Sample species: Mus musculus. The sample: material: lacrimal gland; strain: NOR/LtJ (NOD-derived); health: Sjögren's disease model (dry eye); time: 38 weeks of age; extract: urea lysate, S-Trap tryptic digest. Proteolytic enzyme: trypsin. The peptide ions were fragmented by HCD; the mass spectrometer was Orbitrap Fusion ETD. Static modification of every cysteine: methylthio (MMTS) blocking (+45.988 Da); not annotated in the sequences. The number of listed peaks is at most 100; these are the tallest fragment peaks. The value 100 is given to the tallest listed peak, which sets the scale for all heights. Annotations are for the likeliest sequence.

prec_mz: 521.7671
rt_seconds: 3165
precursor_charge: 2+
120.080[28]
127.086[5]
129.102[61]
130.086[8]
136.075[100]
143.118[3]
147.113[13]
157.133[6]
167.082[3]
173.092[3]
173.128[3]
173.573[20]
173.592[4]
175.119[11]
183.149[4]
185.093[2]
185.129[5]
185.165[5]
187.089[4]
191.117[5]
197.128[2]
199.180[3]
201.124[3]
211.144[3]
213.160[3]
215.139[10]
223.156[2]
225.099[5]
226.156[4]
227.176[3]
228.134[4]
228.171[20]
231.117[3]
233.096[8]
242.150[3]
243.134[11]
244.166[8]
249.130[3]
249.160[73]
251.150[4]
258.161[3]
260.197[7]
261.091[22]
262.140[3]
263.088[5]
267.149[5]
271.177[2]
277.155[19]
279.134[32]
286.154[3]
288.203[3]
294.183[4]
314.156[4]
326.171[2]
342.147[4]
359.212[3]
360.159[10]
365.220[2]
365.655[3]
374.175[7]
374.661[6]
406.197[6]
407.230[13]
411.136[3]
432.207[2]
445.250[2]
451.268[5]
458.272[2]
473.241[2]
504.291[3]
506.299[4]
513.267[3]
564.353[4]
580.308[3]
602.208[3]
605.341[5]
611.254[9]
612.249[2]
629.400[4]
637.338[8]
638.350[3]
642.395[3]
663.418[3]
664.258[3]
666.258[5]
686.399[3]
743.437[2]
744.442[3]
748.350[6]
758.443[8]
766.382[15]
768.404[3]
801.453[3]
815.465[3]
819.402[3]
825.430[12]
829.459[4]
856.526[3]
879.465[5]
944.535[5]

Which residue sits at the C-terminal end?
Tyrosine, written Y.

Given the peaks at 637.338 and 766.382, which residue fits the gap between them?
Gap 129.044: glutamate (E), residue mass 129.043.

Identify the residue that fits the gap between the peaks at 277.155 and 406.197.
Gap of 129.042 observed, consistent with residue mass 129.043 for glutamate (E).

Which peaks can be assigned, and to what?
279.134 [y2]; 407.230 [y3]; 506.299 [y4]; 637.338 [y5]; 766.382 [y6]; 879.465 [y7]; 277.155 [b2]; 406.197 [b3]; 249.160 [a2]; 342.147 [int(EMV-H2O)]; 359.212 [int(MVK)]; 360.159 [int(EMV)]; 374.175 [int(LEM)]; 473.241 [int(LEMV)]; 136.075 [imm(Y)]

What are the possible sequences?
YLEMVKPY - 99%

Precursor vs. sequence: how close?
From the calculated m/z, 521.7675, an error of -0.8 ppm follows.